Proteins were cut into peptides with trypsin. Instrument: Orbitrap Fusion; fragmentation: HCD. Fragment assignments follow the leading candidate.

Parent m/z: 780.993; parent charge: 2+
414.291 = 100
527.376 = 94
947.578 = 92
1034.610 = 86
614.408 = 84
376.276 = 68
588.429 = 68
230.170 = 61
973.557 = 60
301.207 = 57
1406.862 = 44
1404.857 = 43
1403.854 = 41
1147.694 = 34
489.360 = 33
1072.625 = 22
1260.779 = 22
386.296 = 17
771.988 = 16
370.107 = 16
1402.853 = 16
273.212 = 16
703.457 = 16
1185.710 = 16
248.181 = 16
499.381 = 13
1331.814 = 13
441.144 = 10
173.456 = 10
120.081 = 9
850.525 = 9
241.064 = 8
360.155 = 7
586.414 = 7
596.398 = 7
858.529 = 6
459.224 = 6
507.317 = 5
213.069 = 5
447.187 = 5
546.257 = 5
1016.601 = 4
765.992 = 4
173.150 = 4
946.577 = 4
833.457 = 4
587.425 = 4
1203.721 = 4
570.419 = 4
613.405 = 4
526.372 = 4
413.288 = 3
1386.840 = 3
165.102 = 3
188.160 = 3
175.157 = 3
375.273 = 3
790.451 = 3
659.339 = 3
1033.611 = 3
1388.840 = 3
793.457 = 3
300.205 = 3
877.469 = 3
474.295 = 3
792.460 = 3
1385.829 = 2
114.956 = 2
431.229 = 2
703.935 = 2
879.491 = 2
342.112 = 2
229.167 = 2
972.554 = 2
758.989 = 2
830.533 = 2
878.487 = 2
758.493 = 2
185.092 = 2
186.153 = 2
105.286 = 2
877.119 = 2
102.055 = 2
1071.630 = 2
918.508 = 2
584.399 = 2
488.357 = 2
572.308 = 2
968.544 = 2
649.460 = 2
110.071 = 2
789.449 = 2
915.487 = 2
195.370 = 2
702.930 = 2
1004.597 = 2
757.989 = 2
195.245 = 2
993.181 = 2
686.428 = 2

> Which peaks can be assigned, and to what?
376.276 [y1+]; 489.360 [y2+]; 588.429 [y3+]; 703.457 [y4+]; 850.525 [y5+]; 947.578 [y6+]; 474.295 [y6++]; 1034.610 [y7+]; 1147.694 [y8+]; 1260.779 [y9+]; 301.207 [b1+]; 414.291 [b2+]; 527.376 [b3+]; 614.408 [b4+]; 858.529 [b6+]; 973.557 [b7+]; 1072.625 [b8+]; 1185.710 [b9+]; 570.419 [y3-H2O+]; 686.428 [y4-NH3+]; 1016.601 [y7-H2O+]; 596.398 [b4-H2O+]; 273.212 [a1+]; 386.296 [a2+]; 499.381 [a3+]; 586.414 [a4+]; 830.533 [a6+]; 771.988 [precursor-H2O++]; 185.092 [SP internal]; 360.155 [PFD internal]; 447.187 [SPFD internal]; 459.224 [PFDV internal]; 572.308 [PFDVI internal]; 120.081 [F immonium]; 230.170 [tag ion]

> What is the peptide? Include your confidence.
(tmt)-ALISPFDVIK(tmt)
Estimated probability: 99%

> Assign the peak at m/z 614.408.
m/z 614.408 represents b4+, namely the first 4 residues (ALIS), charge 1+.

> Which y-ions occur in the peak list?
y1, y2, y3, y4, y5, y6, y7, y8 and y9.

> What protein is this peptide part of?
Mitochondrial thiamine pyrophosphate carrier (SLC25A19, Q9HC21), residues 31 to 40.